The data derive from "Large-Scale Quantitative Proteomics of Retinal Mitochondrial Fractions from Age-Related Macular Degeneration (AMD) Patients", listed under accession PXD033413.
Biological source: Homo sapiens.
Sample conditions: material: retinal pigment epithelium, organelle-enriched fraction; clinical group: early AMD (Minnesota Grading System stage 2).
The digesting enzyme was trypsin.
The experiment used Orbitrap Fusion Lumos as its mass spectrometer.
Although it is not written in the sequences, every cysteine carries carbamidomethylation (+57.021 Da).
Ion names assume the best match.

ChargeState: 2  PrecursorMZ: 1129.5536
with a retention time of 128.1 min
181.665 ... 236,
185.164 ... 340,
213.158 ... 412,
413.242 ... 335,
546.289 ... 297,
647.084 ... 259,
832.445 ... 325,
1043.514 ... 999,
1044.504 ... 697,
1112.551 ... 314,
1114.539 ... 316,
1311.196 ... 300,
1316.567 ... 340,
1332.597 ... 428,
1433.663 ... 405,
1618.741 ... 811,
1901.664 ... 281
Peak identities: y4 at 546.289, y8 at 1043.514, y9 +A at 1114.539, y10 +W(diox) at 1332.597, y11 +T at 1433.663, y13 +GQ at 1618.741, b2 +LV at 213.158, a2 at 185.164
Matches: {"LVEGLQGQTW(diox)APDWVEELR": "possible"}
Measured neutral mass: 2257.093 Da